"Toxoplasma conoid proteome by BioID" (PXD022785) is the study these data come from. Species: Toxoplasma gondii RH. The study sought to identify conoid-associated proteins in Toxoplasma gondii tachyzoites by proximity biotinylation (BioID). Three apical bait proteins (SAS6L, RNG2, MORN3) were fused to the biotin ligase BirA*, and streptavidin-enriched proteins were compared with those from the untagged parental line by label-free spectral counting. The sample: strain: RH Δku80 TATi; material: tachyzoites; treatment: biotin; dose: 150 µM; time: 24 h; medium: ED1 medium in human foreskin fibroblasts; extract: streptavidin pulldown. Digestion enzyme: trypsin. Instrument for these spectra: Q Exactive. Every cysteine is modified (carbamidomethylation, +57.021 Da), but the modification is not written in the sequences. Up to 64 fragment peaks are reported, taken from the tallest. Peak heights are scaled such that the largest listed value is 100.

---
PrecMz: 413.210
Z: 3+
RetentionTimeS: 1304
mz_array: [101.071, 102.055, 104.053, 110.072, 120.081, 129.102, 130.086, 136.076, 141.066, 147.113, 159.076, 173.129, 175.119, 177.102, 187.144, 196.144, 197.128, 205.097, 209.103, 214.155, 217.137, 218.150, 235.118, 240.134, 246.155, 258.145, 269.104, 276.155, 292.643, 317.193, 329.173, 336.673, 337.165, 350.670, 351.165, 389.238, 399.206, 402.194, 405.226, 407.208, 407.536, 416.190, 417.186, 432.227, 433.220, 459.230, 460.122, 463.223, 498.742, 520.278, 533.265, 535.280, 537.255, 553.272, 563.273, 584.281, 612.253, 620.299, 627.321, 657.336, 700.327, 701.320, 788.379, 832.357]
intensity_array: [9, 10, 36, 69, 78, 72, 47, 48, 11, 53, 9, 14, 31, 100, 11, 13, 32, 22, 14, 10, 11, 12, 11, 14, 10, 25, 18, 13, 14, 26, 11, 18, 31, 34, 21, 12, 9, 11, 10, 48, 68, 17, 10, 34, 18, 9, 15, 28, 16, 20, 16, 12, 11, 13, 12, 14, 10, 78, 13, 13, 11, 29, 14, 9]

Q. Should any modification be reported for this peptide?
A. No, there is none to report.

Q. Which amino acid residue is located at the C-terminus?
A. Lysine (K).

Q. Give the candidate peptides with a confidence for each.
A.
1. QLAHMHMIEK: 0.99

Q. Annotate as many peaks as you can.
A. 101.071 [a1], 102.055 [immonium E], 104.053 [immonium M], 110.072 [immonium H], 129.102 [y1-H2O], 130.086 [y1-NH3], 147.113 [y1], 209.103 [int AH], 214.155 [a2], 258.145 [y2-H2O], 269.104 [int HM], 276.155 [y2], 329.173 [y5(2+)], 350.670 [b6-H2O(2+)], 351.165 [b6-NH3(2+)], 389.238 [y3], 407.208 [prec-H2O(3+)], 407.536 [prec-NH3(3+)], 416.190 [b7-H2O(2+)], 433.220 [b4-NH3], 463.223 [y7(2+)], 498.742 [y8(2+)], 520.278 [y4], 537.255 [b9-H2O(2+)], 563.273 [b5-H2O], 657.336 [y5], 700.327 [b6-H2O], 701.320 [b6-NH3], 788.379 [y6], 832.357 [b7-NH3]

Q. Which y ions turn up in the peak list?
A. y1, y2, y3, y4, y5, y6, y7 and y8.